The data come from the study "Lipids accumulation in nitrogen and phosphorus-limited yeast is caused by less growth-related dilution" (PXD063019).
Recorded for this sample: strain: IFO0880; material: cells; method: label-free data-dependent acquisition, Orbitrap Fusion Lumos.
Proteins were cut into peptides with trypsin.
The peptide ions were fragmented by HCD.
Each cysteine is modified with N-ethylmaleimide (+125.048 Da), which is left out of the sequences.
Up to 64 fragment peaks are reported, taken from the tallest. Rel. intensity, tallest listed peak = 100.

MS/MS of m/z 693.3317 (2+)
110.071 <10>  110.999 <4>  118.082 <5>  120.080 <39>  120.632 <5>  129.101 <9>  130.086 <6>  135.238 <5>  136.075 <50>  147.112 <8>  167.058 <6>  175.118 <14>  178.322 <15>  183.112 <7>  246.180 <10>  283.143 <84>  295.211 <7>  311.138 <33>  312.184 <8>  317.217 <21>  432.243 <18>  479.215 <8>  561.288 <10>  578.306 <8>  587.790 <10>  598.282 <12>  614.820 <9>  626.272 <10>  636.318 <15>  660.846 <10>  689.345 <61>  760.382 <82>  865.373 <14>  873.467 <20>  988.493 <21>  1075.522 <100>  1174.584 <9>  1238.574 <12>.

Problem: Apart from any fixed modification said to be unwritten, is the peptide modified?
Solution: Yes. Modification(s): deamidation on N10.

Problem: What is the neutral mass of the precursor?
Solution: In daltons, 1384.649, from (m/z − 1.00728) × 2.

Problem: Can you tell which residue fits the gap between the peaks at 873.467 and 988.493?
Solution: Peak-to-peak difference 115.026; matches aspartate (D), residue mass 115.027.

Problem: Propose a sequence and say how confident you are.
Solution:
  FYSDLAGAEN[Deamidated]AVK, 99%

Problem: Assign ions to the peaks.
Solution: 120.080 [immonium F] | 129.101 [y1-H2O] | 130.086 [y1-NH3] | 136.075 [immonium Y] | 147.112 [y1] | 246.180 [y2] | 283.143 [a2] | 311.138 [b2] | 317.217 [y3] | 432.243 [y4] | 479.215 [int. YSDL] | 561.288 [y5] | 598.282 [a5] | 626.272 [b5] | 689.345 [y7] | 760.382 [y8] | 873.467 [y9] | 988.493 [y10] | 1075.522 [y11] | 1238.574 [y12]

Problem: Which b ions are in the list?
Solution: b2 and b5.

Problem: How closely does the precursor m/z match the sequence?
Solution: Against the calculated m/z of 693.3328, the error is -1.6 ppm.